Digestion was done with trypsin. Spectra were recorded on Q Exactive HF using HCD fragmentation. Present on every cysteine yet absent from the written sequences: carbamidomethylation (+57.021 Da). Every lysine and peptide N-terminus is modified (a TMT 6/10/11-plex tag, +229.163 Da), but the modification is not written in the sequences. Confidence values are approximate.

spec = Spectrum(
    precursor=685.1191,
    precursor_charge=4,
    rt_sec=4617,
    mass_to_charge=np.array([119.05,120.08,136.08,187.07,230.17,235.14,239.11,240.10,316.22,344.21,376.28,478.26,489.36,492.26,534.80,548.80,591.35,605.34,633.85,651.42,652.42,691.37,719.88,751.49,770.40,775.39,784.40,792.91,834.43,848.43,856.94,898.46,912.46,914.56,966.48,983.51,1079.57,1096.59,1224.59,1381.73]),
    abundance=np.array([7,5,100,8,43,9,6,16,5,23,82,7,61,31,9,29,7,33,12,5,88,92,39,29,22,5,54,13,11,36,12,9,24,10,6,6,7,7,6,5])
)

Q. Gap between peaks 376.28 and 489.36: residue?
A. The spacing comes out at 113.08. That corresponds to leucine or isoleucine (L/I), residue mass 113.08.

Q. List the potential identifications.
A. NPQREEIIGN[+0.9840]GEQQYVYLK, secure, 99%

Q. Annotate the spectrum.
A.
m/z 376.28: y1
m/z 489.36: y2
m/z 652.42: y3
m/z 751.49: y4
m/z 914.56: y5
m/z 344.21: b1
m/z 983.51: b6
m/z 492.26: b6²⁺
m/z 1096.59: b7
m/z 548.80: b7²⁺
m/z 605.34: b8²⁺
m/z 633.85: b9²⁺
m/z 1381.73: b10
m/z 691.37: b10²⁺
m/z 719.88: b11²⁺
m/z 784.40: b12²⁺
m/z 848.43: b13²⁺
m/z 912.46: b14²⁺
m/z 966.48: b6-NH3
m/z 1079.57: b7-NH3
m/z 775.39: b12-H2O²⁺
m/z 316.22: a1
m/z 187.07: internal GE
m/z 136.08: imm. Y
m/z 230.17: tag ion

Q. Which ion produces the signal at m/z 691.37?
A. m/z: 691.37 | Ion: b10²⁺ | Description: the first 10 residues (NPQREEIIGN), charge 2+

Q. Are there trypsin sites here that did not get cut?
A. Number missed: 1, directly after R4.